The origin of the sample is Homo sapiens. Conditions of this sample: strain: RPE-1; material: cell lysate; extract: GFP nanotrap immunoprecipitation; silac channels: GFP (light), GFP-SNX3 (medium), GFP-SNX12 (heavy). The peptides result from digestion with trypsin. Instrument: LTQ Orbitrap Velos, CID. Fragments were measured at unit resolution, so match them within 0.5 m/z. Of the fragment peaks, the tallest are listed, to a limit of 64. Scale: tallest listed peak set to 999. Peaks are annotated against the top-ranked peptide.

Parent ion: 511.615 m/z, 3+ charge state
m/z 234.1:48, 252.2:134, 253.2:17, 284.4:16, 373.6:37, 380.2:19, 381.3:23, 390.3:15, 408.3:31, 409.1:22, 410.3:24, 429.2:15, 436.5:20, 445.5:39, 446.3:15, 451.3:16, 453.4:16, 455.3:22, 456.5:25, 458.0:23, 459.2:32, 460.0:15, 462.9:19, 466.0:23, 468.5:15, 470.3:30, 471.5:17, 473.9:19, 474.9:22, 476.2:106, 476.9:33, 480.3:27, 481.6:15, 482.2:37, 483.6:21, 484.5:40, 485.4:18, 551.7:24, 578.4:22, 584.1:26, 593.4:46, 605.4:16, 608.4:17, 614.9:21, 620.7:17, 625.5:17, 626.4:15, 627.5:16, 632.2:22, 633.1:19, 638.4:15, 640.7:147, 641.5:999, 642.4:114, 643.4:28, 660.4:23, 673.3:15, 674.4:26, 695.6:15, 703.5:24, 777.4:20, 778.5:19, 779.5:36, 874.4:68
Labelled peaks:
252.2 → y2 +PK(+8.01)
674.4 → b5
381.3 → b6++ +S
874.4 → b7 +L
584.1 → b10++ +K(+8.01)GV
641.5 → b11++ +D
Likeliest peptide: SQR(+10.01)YESLK(+8.01)GVDPK(+8.01) (prob. 90%)
Mods: a heavy SILAC label on R3, a heavy SILAC label on K8 and a heavy SILAC label on K13 | Chemical formula: C47[13C]18H107N11[15N]8O22 | Matched intensity: 44% | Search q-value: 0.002 | Measured neutral mass: 1531.823 Da | Stretches of unproven order: S1-E5, K8-V10, P12-K13